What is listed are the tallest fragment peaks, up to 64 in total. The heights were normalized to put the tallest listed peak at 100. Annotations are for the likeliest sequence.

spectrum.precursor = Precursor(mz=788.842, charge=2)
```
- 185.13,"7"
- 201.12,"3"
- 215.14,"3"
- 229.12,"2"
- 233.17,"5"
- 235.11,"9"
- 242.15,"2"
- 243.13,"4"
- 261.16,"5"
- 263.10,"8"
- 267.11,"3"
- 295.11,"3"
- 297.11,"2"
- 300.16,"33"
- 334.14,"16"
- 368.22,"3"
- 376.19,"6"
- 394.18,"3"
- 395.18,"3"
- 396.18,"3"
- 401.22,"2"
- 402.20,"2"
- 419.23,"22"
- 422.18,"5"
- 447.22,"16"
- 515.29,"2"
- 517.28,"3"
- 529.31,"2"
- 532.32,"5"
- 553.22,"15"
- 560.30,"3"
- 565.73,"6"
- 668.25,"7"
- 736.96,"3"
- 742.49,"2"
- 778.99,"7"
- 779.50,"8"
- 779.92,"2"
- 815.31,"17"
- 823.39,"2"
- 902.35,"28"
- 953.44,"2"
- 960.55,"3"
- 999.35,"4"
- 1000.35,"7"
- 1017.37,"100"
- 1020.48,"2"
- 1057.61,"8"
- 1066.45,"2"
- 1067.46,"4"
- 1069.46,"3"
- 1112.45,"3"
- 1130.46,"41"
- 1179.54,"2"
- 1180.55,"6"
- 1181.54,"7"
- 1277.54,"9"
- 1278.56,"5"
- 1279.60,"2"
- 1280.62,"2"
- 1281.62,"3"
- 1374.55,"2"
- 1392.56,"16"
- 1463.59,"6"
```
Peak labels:
  185.13 b2
  201.12 int(LN[Deamidated]-CO)
  229.12 int(LN[Deamidated])
  233.17 int(FL-CO)
  235.11 int(SF)
  261.16 int(FL)
  263.10 int(DF)
  300.16 b3
  334.14 int(ADF)
  376.19 int(DFL)
  419.23 a4
  422.18 y3
  447.22 b4
  553.22 y4
  560.30 b5
  565.73 y9 2+
  668.25 y5
  815.31 y6
  902.35 y7
  1000.35 y8-NH3
  1017.37 y8
  1112.45 y9-H2O
  1130.46 y9
  1277.54 y10
  1374.55 y11-H2O
  1392.56 y11
  1463.59 y12
Leading candidate: IADFLN[Deamidated]SFDMSC[Carbamidomethyl]R
Assignment confidence: 99%
Mods: deamidation on N6 and carbamidomethylation on C12
Bond coverage: 10 of 12
Taxon: Homo sapiens
Stretches of unproven order: S11-R13

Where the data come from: Sample origin: Homo sapiens. Conditions of this sample: run type: fraction series; material: cell lysate tryptic digest; method: 2D SCX-RP UHPLC-MS/MS, long gradients; fraction: SCX 10 mM salt step. Proteins were proteolysed with trypsin. For these spectra the fragmentation method was HCD.